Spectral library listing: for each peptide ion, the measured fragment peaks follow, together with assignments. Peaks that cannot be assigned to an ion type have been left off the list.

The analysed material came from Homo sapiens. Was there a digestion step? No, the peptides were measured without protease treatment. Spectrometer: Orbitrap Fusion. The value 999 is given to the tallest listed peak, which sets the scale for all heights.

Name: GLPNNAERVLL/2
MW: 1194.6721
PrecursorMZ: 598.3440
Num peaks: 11
132.10 74 y1
212.10 186 internal PN
500.35 115 y4
513.29 162 y9 2+
629.39 146 y5
700.43 305 y6
814.48 683 y7
911.49 304 y8-NH3
928.52 999 y8
1008.55 186 y9-NH3
1025.57 754 y9
Estimated probability: 99%

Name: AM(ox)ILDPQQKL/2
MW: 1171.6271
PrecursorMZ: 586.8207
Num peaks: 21
155.08 55 b2-CH4SO
219.08 527 b2
226.12 130 internal PQ
257.16 47 internal QK
260.20 70 y2
268.16 31 b3-CH4SO
332.16 241 b3
354.18 225 internal PQQ
370.24 65 y3-H2O
371.23 41 y3-NH3
388.25 115 y3
469.20 60 internal DPQQ
482.27 118 internal PQQK
496.28 74 b5-CH4SO
516.31 44 y4
596.34 81 y5-NH3
613.37 999 y5
728.39 170 y6
841.47 270 y7
849.45 39 b8-CH4SO
954.56 265 y8
Estimated probability: 99%